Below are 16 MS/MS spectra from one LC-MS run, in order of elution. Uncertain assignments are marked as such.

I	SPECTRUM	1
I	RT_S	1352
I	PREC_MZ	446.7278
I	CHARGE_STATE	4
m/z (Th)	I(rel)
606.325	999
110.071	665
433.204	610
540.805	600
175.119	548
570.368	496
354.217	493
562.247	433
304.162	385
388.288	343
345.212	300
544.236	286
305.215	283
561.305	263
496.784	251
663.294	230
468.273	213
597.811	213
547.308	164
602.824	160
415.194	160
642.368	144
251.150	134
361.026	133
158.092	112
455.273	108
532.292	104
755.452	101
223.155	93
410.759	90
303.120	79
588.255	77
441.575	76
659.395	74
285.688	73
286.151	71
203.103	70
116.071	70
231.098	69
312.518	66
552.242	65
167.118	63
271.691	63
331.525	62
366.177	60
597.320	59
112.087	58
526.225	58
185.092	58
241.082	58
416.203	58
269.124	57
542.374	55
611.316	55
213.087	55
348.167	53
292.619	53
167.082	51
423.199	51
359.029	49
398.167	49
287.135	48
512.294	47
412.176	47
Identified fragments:
175.12 y1 +R
304.16 y2 +E
433.20 y3 +E
562.25 y4 +E
663.29 y5 +T
570.37 b2 +K[+304.2071]H
285.69 b2(2+)
354.22 b3(2+) +H
410.76 b4(2+) +L
468.27 b5(2+) +D
312.52 b5(3+)
496.78 b6(2+) +G
331.53 b6(3+)
561.31 b7(2+) +E
158.09 y1-17
286.15 y2-18
287.14 y2-17
415.19 y3-18
544.24 y4-18
345.21 b3-18(2+)
602.82 b8-18(2+)
542.37 a2
203.10 int ET-28
213.09 int ET-18
223.16 int HL-28
231.10 int ET
251.15 int HL
366.18 int HLD
423.20 int HLDG
110.07 immonium H
112.09 immonium R-17
305.22 intact tag
Leading candidate: K[+304.2071]HHLDGETEEER (moderate, 80%); else [+304.2071]-KHHLDGETEEER (very weak, 20%)

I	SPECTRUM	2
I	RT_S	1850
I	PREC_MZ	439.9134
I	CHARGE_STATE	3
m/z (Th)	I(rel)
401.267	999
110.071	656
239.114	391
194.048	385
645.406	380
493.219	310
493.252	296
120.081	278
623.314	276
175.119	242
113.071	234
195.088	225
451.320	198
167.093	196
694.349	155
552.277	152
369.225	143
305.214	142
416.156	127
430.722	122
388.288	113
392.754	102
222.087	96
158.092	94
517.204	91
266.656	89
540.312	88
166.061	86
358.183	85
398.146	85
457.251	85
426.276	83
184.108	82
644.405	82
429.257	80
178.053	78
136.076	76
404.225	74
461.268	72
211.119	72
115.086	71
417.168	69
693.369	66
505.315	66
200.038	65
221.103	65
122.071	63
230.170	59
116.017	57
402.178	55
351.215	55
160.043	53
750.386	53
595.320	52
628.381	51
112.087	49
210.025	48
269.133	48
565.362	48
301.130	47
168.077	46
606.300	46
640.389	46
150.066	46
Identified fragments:
451.32 y1 +K[+304.2071]
401.27 y4(2+) +PPR
540.31 y6(2+) +YD
239.11 b2 +TH
402.18 b3 +Y
517.20 b4 +D
392.75 y4-17(2+)
221.10 b2-18
211.12 a2
351.22 int PPR
416.16 int HYD
110.07 immonium H
112.09 immonium R-17
136.08 immonium Y
305.21 intact tag
Leading candidate: THYDPPRK[+304.2071] (strong, 90%)
Calculated mass: 1316.7162 Da
Precursor error: +1.7 ppm

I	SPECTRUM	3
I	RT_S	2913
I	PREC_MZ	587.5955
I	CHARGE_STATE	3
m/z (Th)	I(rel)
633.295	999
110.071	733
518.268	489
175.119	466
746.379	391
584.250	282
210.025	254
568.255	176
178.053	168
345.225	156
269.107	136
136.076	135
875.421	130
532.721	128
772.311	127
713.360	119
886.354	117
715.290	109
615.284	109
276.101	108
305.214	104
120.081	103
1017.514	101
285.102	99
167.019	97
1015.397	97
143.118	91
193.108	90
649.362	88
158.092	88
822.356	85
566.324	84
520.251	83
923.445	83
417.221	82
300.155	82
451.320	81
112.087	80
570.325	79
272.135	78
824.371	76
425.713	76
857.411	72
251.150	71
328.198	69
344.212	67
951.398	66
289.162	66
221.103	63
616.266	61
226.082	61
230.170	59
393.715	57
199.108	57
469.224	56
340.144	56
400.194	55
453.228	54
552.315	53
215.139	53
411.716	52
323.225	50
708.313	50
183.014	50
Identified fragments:
175.12 y1 +R
289.16 y2 +N
417.22 y3 +Q
518.27 y4 +T
633.30 y5 +D
746.38 y6 +I
875.42 y7 +E
269.11 b2 +HM
340.14 b3 +A
453.23 b4 +L
568.26 b5 +D
715.29 b6 +M[+15.9949]
772.31 b7 +G
886.35 b8 +N
1015.40 b9 +E
158.09 y1-17
272.14 y2-17
400.19 y3-17
615.28 y5-18
616.27 y5-17
857.41 y7-18
708.31 b7-64
822.36 b8-64
951.40 b9-64
300.16 int ALD
110.07 immonium H
112.09 immonium R-17
Leading candidate: HMALDM[+15.9949]GNEIDTQNR (very strong, 98%)
Calculated mass: 1759.7618 Da
Precursor error: +1.6 ppm

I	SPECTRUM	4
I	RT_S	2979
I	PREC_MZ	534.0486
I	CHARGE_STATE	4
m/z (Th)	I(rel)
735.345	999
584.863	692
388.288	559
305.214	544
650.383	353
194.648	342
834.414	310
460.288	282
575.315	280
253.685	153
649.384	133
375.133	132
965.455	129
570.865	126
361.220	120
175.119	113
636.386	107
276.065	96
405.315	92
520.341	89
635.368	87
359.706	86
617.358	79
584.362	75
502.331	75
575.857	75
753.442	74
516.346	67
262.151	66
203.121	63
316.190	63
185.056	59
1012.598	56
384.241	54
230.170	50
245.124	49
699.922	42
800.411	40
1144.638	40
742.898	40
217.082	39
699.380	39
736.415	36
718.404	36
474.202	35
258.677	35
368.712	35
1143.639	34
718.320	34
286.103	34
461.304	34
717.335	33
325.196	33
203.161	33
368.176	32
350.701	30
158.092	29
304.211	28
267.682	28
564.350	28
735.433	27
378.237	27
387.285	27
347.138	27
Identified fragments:
175.12 y1 +R
262.15 y2 +S
361.22 y3 +V
460.29 y4 +V
575.32 y5 +D
735.35 y6 +C[+57.0215]
368.18 y6(2+)
834.41 y7 +V
965.46 y8 +M
699.38 y9(2+) +K[+304.2071]
742.90 y10(2+) +S
800.41 y11(2+) +D
267.68 b2(2+) +K[+304.2071]T
649.38 b3 +D
325.20 b3(2+)
736.42 b4 +S
368.71 b4(2+)
584.86 b5(2+) +K[+304.2071]
650.38 b6(2+) +M
699.92 b7(2+) +V
158.09 y1-17
245.12 y2-17
717.34 y6-18
718.32 y6-17
516.35 b2-18
258.68 b2-18(2+)
316.19 b3-18(2+)
718.40 b4-18
359.71 b4-18(2+)
575.86 b5-18(2+)
405.32 a1
217.08 int TD
276.07 int C[+57.0215]D
375.13 int VC[+57.0215]D
474.20 int VC[+57.0215]DV
502.33 int SK[+304.2071]-18
520.34 int SK[+304.2071]
564.35 int K[+304.2071]M
617.36 int DSK[+304.2071]-18
635.37 int DSK[+304.2071]
305.21 intact tag
Leading candidate: K[+304.2071]TDSK[+304.2071]MVC[+57.0215]DVVSR (weak, 55%); else [+304.2071]-KTDSK[+304.2071]MVC[+57.0215]DVVSR (weak, 45%)

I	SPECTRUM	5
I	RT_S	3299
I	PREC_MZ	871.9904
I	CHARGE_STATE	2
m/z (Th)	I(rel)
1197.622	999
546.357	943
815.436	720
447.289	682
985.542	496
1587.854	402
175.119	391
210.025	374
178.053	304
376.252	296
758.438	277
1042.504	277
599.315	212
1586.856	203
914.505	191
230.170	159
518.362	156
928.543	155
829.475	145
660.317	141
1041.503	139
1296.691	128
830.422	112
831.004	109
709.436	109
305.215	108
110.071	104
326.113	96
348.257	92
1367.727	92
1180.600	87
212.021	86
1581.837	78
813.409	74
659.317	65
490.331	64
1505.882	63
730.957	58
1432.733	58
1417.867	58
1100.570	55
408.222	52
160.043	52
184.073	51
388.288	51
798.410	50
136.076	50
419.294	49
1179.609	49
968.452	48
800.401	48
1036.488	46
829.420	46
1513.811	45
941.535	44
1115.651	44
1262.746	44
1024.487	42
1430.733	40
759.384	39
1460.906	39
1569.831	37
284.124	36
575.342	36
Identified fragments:
175.12 y1 +R
326.11 y2 +C[+47.9847]
815.44 y4 +GK[+304.2071]
914.51 y5 +V
985.54 y6 +A
1100.57 y7 +D
1197.62 y8 +P
599.32 y8(2+)
1296.69 y9 +V
1367.73 y10 +A
376.25 b1 +[+304.2071]-A
447.29 b2 +A
546.36 b3 +V
758.44 b5 +PD
829.48 b6 +A
928.54 b7 +V
1417.87 b9 +GK[+304.2071]
709.44 b9(2+)
798.41 y4-17
1179.61 y8-18
1180.60 y8-17
348.26 a1
419.29 a2
518.36 a3
284.12 int PDA
490.33 int GK[+304.2071]
305.22 intact tag
Leading candidate: [+304.2071]-AAVPDAVGK[+304.2071]C[+47.9847]R (strong, 90%)
Calculated mass: 1741.9642 Da
Precursor error: +1.2 ppm

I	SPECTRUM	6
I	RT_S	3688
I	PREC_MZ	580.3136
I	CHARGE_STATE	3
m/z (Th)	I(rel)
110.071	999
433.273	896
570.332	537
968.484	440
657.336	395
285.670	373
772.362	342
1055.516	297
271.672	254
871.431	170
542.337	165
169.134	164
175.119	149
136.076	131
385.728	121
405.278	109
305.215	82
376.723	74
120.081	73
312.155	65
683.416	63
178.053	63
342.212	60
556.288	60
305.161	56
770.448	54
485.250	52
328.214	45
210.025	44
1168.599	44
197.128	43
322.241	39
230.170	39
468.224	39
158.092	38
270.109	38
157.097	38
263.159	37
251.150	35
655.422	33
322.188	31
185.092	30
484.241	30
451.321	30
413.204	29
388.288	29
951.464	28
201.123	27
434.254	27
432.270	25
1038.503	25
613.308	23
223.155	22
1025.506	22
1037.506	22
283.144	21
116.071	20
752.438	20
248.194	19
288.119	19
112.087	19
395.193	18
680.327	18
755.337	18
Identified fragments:
175.12 y1 +R
322.19 y2 +F
485.25 y3 +Y
556.29 y4 +A
657.34 y5 +T
772.36 y6 +D
871.43 y7 +V
968.48 y8 +P
1055.52 y9 +S
1168.60 y10 +L
433.27 b1 +[+304.2071]-Q
570.33 b2 +H
285.67 b2(2+)
683.42 b3 +L
342.21 b3(2+)
770.45 b4 +S
385.73 b4(2+)
434.25 b5(2+) +P
158.09 y1-17
305.16 y2-17
468.22 y3-17
755.34 y6-17
951.46 y8-17
1037.51 y9-18
752.44 b4-18
376.72 b4-18(2+)
405.28 a1
542.34 a2
655.42 a3
157.10 int SP-28
169.13 int PV-28
185.09 int SP
197.13 int PV
201.12 int LS
223.16 int HL-28
251.15 int HL
270.11 int DTA-18
288.12 int DTA
312.16 int PVD
413.20 int PVDT
484.24 int PVDTA
110.07 immonium H
112.09 immonium R-17
120.08 immonium F
136.08 immonium Y
305.22 intact tag
1038.50 y9-18 M+1
Leading candidate: [+304.2071]-QHLSPVDTAYFR as its M+1 isotope (very strong, 99%)
Calculated mass: 1736.9171 Da

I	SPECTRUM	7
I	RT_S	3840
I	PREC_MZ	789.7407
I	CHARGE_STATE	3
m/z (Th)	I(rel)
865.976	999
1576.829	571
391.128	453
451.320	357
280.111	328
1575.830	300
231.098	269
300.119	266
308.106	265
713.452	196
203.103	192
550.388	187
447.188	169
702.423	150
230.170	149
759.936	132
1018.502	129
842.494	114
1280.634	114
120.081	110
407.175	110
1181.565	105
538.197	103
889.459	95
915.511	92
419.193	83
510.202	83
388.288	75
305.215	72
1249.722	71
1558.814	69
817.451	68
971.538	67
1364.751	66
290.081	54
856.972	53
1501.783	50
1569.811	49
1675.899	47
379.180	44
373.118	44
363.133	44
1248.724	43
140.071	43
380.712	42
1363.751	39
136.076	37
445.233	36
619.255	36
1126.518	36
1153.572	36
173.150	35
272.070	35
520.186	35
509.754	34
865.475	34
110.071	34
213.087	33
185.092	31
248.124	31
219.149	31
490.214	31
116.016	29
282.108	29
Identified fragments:
451.32 y1 +K[+304.2071]
550.39 y2 +V
713.45 y3 +Y
842.49 y4 +E
971.54 y5 +E
702.42 y6(2+) +K[+304.2071]
759.94 y7(2+) +D
817.45 y8(2+) +D
865.98 y9(2+) +P
915.51 y10(2+) +V
231.10 b2 +TE
391.13 b3 +C[+57.0215]
538.20 b4 +F
856.97 y9-18(2+)
213.09 b2-18
373.12 b3-18
520.19 b4-18
619.26 b5-18
203.10 a2
363.13 a3
510.20 a4
272.07 int EC[+57.0215]-18
280.11 int C[+57.0215]F-28
290.08 int EC[+57.0215]
308.11 int C[+57.0215]F
407.18 int C[+57.0215]FV
889.46 int PDDK[+304.2071]E
1018.50 int PDDK[+304.2071]EE
120.08 immonium F
136.08 immonium Y
305.22 intact tag
Leading candidate: TEC[+57.0215]FVPDDK[+304.2071]EEYVK[+304.2071] (very strong, 99%)
Calculated mass: 2366.1961 Da
Precursor error: +1.8 ppm

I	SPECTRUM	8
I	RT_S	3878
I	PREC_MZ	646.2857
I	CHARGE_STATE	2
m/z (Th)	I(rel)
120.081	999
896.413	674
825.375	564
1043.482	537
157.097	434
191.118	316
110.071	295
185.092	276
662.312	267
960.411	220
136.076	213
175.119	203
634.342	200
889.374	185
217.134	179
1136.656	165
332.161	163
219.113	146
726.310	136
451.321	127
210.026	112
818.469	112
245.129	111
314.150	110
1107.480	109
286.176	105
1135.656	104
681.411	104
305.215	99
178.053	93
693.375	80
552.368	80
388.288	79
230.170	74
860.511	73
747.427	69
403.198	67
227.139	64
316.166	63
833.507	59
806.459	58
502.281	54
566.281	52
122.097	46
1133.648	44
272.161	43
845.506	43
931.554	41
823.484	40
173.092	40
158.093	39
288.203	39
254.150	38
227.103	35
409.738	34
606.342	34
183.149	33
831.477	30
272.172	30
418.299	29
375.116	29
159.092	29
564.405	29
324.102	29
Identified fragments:
175.12 y1 +R
288.20 y2 +I
566.28 y4 +M[+15.9949]M
726.31 y5 +C[+57.0215]
889.37 y6 +Y
960.41 y7 +A
1107.48 y8 +F
185.09 b2 +SP
332.16 b3 +F
403.20 b4 +A
158.09 y1-17
502.28 y4-64
662.31 y5-64
825.38 y6-64
896.41 y7-64
1043.48 y8-64
314.15 b3-18
157.10 a2
316.17 int PFA
120.08 immonium F
136.08 immonium Y
Leading candidate: SPFAYC[+57.0215]M[+15.9949]MIR (weak, 55%); else SPFAYC[+57.0215]MM[+15.9949]IR (weak, 40%)

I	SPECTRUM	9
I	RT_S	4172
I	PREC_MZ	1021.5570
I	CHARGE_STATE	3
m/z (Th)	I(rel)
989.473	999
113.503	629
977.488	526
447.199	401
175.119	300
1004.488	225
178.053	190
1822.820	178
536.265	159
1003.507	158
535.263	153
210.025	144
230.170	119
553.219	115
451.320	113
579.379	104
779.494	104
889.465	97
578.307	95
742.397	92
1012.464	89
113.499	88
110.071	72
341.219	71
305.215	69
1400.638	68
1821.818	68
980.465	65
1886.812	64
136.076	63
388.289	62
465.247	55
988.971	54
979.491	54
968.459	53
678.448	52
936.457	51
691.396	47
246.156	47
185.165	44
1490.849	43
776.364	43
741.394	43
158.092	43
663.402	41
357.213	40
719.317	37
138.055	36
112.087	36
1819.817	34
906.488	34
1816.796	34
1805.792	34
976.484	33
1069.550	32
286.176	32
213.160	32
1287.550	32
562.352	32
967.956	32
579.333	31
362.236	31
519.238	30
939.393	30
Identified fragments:
451.32 y1 +K[+304.2071]
579.38 y2 +Q
678.45 y3 +V
779.49 y4 +T
1490.85 y11
213.16 b2 +VL
341.22 b3 +Q
562.35 y2-17
185.17 a2
136.08 immonium Y
305.22 intact tag
Leading candidate: VLQYYQESEK[+304.2071]PEELGSVTVQK[+304.2071] (strong, 90%)
Calculated mass: 3061.6469 Da
Precursor error: +0.7 ppm

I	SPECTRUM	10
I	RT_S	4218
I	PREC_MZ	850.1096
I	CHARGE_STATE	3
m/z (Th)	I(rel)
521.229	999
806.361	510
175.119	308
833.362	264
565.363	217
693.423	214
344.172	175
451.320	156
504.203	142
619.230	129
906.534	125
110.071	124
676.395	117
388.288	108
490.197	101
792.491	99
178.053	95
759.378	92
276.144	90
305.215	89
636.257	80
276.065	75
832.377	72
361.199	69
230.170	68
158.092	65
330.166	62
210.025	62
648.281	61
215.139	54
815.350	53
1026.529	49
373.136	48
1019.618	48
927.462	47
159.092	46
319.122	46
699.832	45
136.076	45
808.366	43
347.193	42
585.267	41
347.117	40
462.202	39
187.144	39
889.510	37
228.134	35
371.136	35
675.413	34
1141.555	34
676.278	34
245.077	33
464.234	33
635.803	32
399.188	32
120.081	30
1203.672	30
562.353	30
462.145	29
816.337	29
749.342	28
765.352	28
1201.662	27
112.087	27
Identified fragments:
451.32 y1 +K[+304.2071]
565.36 y2 +N
693.42 y3 +Q
792.49 y4 +V
906.53 y5 +N
1019.62 y6 +L
927.46 b5
464.23 b5(2+)
1026.53 b6 +V
1141.56 b7 +D
635.80 b8(2+) +E
699.83 b9(2+) +Q
765.35 b10(2+) +M
675.41 y3-18
676.40 y3-17
889.51 y5-17
373.14 int DEQ
305.22 intact tag
Leading candidate: M[+15.9949]SMK[+304.2071]EVDEQMLNVQNK[+304.2071] (weak, 55%); else MSM[+15.9949]K[+304.2071]EVDEQMLNVQNK[+304.2071] (weak, 45%)

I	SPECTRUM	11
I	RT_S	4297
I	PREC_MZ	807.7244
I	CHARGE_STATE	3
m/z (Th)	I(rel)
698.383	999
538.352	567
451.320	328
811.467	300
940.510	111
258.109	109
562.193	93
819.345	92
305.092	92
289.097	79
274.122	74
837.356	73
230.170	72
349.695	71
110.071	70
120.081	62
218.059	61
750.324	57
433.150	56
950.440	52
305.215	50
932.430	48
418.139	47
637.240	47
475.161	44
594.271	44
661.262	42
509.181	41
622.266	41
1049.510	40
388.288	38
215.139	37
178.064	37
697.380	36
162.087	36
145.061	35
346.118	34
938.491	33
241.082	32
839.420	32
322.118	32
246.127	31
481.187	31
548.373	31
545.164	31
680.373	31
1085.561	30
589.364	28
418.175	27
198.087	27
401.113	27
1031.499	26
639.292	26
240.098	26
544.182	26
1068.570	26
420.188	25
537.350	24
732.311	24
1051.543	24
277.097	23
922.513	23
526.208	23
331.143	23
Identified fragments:
451.32 y1 +K[+304.2071]
538.35 y2 +S
698.38 y3 +C[+57.0215]
349.70 y3(2+)
811.47 y4 +I
940.51 y5 +E
1068.57 y6 +Q
274.12 b2 +LC[+57.0215]
331.14 b3 +G
418.18 b4 +S
622.27 b6 +GF
750.32 b7 +Q
837.36 b8 +S
950.44 b9 +I
1049.51 b10 +V
680.37 y3-18
1051.54 y6-17
732.31 b7-18
819.35 b8-18
932.43 b9-18
1031.50 b10-18
246.13 a2
594.27 a6
145.06 int GS
218.06 int C[+57.0215]G
240.10 int QE-18
258.11 int QE
289.10 int C[+57.0215]Q
305.09 int C[+57.0215]GS
346.12 int GC[+57.0215]Q
418.14 int C[+57.0215]QE
420.19 int SGFQ
433.15 int SGC[+57.0215]Q
475.16 int GC[+57.0215]QE
120.08 immonium F
305.22 intact tag
Leading candidate: LC[+57.0215]GSGFQSIVSGC[+57.0215]QEIC[+57.0215]SK[+304.2071] (very strong, 99%)
Calculated mass: 2420.1459 Da
Precursor error: +2.3 ppm

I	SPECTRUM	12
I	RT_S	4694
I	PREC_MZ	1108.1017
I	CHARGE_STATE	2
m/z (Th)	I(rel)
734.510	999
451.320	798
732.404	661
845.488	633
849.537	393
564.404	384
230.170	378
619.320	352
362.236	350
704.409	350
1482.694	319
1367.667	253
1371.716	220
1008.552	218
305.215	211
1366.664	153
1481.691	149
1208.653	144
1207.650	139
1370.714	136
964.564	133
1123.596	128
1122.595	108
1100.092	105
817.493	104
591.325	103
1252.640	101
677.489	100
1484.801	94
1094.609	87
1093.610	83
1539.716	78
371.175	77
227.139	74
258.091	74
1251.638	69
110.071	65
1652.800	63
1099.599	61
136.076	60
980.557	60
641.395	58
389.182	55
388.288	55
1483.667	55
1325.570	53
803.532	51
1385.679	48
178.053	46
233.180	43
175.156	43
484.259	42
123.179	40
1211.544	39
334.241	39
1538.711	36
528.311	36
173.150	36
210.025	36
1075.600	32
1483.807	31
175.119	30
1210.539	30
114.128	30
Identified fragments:
451.32 y1 +K[+304.2071]
564.40 y2 +I
677.49 y3 +I
734.51 y4 +G
849.54 y5 +N[+0.9840]
964.56 y6 +D
1093.61 y7 +E
1207.65 y8 +N
1370.71 y9 +Y
1483.81 y10 +I
362.24 b1 +[+304.2071]-G
619.32 b3 +PC[+57.0215]
732.40 b4 +I
845.49 b5 +I
1008.55 b6 +Y
1122.60 b7 +N
1251.64 b8 +E
1366.66 b9 +D
1481.69 b10 +N[+0.9840]
1538.71 b11 +G
1075.60 y7-18
334.24 a1
591.33 a3
704.41 a4
817.49 a5
980.56 a6
258.09 int PC[+57.0215]
371.18 int PC[+57.0215]I
484.26 int PC[+57.0215]II
136.08 immonium Y
305.22 intact tag
1094.61 y7 M+1
1123.60 b7 M+1
1208.65 y8 M+1
1252.64 b8 M+1
1367.67 b9 M+1
1371.72 y9 M+1
Leading candidate: [+304.2071]-GPC[+57.0215]IIYNEDN[+0.9840]GIIK[+304.2071] (very strong, 99%)
Calculated mass: 2214.1852 Da
Precursor error: +1.7 ppm

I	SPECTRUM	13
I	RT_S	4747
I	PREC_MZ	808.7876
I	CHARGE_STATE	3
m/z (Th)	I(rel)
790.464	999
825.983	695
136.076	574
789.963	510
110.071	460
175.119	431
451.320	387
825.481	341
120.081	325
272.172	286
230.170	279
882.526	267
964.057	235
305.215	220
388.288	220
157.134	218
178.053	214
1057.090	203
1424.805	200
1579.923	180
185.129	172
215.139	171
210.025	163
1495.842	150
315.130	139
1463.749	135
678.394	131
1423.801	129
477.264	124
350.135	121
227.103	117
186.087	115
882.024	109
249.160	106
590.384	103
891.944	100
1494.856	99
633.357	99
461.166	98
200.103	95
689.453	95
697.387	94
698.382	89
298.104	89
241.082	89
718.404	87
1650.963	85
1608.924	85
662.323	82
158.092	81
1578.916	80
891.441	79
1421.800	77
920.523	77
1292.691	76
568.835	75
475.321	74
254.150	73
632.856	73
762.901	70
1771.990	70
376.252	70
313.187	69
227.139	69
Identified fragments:
175.12 y1 +R
678.39 y5
920.52 y7 +IE
1578.92 y10 +PEK[+304.2071]
789.96 y10(2+)
825.48 y11(2+) +A
882.02 y12(2+) +I
185.13 b2 +LA
313.19 b3 +Q
158.09 y1-17
157.13 a2
315.13 int QGE
350.14 int GEY
136.08 immonium Y
305.22 intact tag
Leading candidate: LAQGEYIAPEK[+304.2071]IENIYLR (strong, 90%)
Calculated mass: 2423.3385 Da
Precursor error: +1.0 ppm

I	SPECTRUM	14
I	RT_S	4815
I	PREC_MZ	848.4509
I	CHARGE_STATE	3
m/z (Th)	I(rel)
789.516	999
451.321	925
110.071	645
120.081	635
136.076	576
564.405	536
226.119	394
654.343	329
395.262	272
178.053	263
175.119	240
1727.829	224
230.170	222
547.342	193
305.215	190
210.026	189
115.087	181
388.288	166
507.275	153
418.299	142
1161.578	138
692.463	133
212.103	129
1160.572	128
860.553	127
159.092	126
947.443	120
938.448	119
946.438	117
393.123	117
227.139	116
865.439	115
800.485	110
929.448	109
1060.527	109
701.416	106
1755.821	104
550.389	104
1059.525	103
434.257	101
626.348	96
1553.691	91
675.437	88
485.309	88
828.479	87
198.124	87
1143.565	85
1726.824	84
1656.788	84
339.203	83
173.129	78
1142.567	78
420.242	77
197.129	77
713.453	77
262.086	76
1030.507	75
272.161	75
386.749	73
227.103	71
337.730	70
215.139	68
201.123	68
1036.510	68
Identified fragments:
451.32 y1 +K[+304.2071]
564.41 y2 +I
692.46 y3 +Q
789.52 y4 +P
395.26 y4(2+)
860.55 y5 +A
946.44 b8
1059.53 b9 +L
1160.57 b10 +T
675.44 y3-17
386.75 y4-17(2+)
1142.57 b10-18
173.13 int SL-28
197.13 int LT-18
198.12 int PQ-28
201.12 int SL
215.14 int LT
226.12 int PQ
262.09 int TC[+57.0215]
272.16 int SLA
339.20 int PQI
120.08 immonium F
136.08 immonium Y
305.22 intact tag
947.44 b8 M+1
1060.53 b9 M+1
1143.57 b10-18 M+1
1161.58 b10 M+1
Leading candidate: GNDQVRFELTC[+57.0215]YSLAPQIK[+304.2071] (strong, 90%)
Calculated mass: 2542.3174 Da
Precursor error: +5.3 ppm

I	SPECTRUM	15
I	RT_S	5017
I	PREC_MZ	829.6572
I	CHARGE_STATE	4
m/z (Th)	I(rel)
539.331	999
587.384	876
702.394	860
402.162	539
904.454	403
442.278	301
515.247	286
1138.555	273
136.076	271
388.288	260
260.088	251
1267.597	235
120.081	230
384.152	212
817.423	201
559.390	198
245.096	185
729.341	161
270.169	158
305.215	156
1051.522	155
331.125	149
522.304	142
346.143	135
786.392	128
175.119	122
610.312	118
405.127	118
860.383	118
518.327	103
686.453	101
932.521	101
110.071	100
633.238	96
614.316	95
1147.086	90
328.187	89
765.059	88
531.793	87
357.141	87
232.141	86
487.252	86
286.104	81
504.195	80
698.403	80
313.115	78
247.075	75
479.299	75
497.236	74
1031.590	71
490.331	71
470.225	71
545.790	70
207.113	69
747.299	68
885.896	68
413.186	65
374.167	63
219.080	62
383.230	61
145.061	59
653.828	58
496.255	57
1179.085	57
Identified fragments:
175.12 y1 +R
232.14 y2 +G
442.28 y4 +PL
539.33 y5 +P
270.17 y5(2+)
702.39 y6 +Y
817.42 y7 +D
904.45 y8 +S
1051.52 y9 +F
1138.56 y10 +S
1267.60 y11 +E
885.90 y15(2+)
1179.09 y18(2+) +PGK[+304.2071]
786.39 y18(3+)
145.06 b2 +SG
260.09 b3 +D
331.13 b4 +A
402.16 b5 +A
515.25 b6 +I
614.32 b7 +V
729.34 b8 +D
860.38 b9 +M
522.30 y5-17
1147.09 y18-64(2+)
313.12 b4-18
384.15 b5-18
497.24 b6-18
374.17 a5
487.25 a6
219.08 int DM-28
245.10 int PM[+15.9949]
247.08 int DM
328.19 int IVD
346.14 int VDM
405.13 int PM[+15.9949]C[+57.0215]
490.33 int GK[+304.2071]
504.20 int PM[+15.9949]C[+57.0215]V
587.38 int PGK[+304.2071]
633.24 int PM[+15.9949]C[+57.0215]VE
686.45 int VPGK[+304.2071]
120.08 immonium F
136.08 immonium Y
305.22 intact tag
Leading candidate: SGDAAIVDMVPGK[+304.2071]PM[+15.9949]C[+57.0215]VESFSDYPPLGR (moderate, 80%); else SGDAAIVDMVP[+15.9949]GK[+304.2071]PMC[+57.0215]VESFSDYPPLGR (very weak, 10%); else SGDAAIVDMVPGK[+304.2071]P[+15.9949]MC[+57.0215]VESFSDYPPLGR (very weak, 10%)

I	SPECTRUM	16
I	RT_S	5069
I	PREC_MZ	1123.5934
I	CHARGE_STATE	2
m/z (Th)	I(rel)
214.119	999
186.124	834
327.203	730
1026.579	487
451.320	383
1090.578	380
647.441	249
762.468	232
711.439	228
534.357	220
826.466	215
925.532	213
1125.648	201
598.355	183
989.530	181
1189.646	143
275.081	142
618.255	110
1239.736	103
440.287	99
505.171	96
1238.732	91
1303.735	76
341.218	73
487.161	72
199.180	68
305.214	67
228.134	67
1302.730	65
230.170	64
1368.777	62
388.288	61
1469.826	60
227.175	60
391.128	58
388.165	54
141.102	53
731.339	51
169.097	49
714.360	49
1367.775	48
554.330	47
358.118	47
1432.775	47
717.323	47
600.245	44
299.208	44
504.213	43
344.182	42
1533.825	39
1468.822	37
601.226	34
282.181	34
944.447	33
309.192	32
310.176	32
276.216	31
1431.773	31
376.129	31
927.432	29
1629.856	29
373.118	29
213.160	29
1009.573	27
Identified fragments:
451.32 y1 +K[+304.2071]
598.36 y2 +M[+15.9949]
711.44 y3 +L
826.47 y4 +D
989.53 y5 +Y
1090.58 y6 +T
1189.65 y7 +V
1302.73 y8 +L
1431.77 y9 +E
214.12 b2 +NV
327.20 b3 +I
440.29 b4 +I
554.33 b5 +N
714.36 b6 +C[+57.0215]
944.45 b8 +TE
534.36 y2-64
647.44 y3-64
762.47 y4-64
925.53 y5-64
1026.58 y6-64
1125.65 y7-64
1238.73 y8-64
1367.78 y9-64
1468.82 y10-64
309.19 b3-18
310.18 b3-17
927.43 b8-17
186.12 a2
299.21 a3
199.18 int II-28
213.16 int VI
227.18 int II
228.13 int IN
275.08 int NC[+57.0215]
341.22 int IIN
344.18 int TEL
358.12 int NC[+57.0215]T-18
373.12 int C[+57.0215]TE-18
376.13 int NC[+57.0215]T
388.17 int INC[+57.0215]
391.13 int C[+57.0215]TE
504.21 int C[+57.0215]TEL
505.17 int NC[+57.0215]TE
305.21 intact tag
1239.74 y8-64 M+1
1303.74 y8 M+1
1368.78 y9-64 M+1
1432.78 y9 M+1
1469.83 y10-64 M+1
Leading candidate: NVIINC[+57.0215]TELVTYDLM[+15.9949]K[+304.2071] (very strong, 99%)
Calculated mass: 2245.1659 Da
Precursor error: +2.8 ppm

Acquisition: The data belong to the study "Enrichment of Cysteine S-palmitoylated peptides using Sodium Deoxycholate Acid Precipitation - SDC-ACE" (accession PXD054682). Species in the dataset: Acyrthosiphon pisum and Mus musculus. Recorded for this sample: material: tissue membrane protein fraction (pooled TMT mix of six tissues); tmt channels: kidney, heart, brain, liver, brown adipose tissue, white adipose tissue (2 replicates each), tissue mixture; extract: SDC-ACE enriched de-palmitoylated peptides; method: TMTpro labelling, high pH RP fractionation, Orbitrap Exploris 480, HCD; fraction: high pH fraction 04. The enzyme used for digestion was trypsin. Fragmentation by HCD.